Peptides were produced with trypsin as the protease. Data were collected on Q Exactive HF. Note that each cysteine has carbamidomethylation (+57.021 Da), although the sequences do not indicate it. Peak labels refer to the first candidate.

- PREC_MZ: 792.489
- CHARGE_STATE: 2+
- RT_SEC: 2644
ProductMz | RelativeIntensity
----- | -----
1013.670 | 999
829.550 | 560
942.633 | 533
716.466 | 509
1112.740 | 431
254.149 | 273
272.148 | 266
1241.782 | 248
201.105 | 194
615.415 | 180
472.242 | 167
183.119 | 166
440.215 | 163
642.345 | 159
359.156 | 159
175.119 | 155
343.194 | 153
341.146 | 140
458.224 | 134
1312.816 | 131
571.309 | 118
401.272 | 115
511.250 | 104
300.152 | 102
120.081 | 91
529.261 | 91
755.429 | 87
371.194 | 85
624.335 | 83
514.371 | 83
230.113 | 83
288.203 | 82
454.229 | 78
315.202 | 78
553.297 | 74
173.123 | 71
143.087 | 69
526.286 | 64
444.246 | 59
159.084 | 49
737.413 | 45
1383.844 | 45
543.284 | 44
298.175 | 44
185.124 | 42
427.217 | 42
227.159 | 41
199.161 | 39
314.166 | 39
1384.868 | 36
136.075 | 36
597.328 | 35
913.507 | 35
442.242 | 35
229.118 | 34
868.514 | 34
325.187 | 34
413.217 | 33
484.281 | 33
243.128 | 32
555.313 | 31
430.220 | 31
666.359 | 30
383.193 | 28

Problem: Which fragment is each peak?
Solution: y1 175.119, y2 288.203, y4 514.371, y5 615.415, y6 716.466, y7 829.550, y8 942.633, y9 1013.670, y10 1112.740, y11 1241.782, y12 1312.816, y13 1383.844, b4 343.194, b5 472.242, b6 571.309, b7 642.345, b8 755.429, b9 868.514, b3-H2O 254.149, b4-H2O 325.187, b5-H2O 454.229, b6-H2O 553.297, b7-H2O 624.335, b8-H2O 737.413, a4 315.202, a5 444.246, int EV 229.118, int SAA 230.113, int SAAE 359.156, int AAEV 371.194

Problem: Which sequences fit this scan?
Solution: LSAAEVALITTLLLR
Reliability: very high
Competing matches: n/a

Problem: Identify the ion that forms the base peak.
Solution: The signal at m/z 1013.670 corresponds to y9, namely the last 9 residues (ALITTLLLR), charge 1+.

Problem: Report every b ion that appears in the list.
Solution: b4, b5, b6, b7, b8 and b9.

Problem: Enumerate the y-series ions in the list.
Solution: y1, y2, y4, y5, y6, y7, y8, y9, y10, y11, y12 and y13.